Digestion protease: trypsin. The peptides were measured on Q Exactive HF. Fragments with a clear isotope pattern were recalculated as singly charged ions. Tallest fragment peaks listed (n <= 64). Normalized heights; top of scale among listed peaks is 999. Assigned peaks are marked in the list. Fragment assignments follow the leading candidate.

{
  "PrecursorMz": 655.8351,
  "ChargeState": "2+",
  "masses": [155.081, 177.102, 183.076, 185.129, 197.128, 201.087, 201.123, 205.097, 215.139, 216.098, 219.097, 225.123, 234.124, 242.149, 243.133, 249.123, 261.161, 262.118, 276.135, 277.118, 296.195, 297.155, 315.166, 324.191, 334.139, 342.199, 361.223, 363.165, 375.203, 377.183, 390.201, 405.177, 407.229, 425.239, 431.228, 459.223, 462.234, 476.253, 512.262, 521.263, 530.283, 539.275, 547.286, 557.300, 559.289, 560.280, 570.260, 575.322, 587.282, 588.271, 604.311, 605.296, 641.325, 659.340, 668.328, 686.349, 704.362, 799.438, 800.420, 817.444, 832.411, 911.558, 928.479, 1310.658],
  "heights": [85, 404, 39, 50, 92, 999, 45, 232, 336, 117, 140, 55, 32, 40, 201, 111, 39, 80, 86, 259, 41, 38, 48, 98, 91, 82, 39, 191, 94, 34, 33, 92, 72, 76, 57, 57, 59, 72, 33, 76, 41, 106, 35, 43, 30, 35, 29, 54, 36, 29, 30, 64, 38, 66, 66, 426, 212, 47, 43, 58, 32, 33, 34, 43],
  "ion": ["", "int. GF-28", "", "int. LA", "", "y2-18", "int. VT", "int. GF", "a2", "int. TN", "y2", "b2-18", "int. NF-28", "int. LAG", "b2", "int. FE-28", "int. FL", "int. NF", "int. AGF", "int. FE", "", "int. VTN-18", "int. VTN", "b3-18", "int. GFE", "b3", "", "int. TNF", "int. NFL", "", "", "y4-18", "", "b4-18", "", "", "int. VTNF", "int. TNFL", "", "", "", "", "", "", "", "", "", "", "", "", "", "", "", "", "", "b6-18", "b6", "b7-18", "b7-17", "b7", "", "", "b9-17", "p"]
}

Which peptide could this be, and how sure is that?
{"EIVTNFLAGFEA": 0.99}

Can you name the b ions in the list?
b2, b3, b6 and b7.

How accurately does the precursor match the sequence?
From the calculated m/z, 655.8350, an error of +0.2 ppm follows.

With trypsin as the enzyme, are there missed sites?
It has none.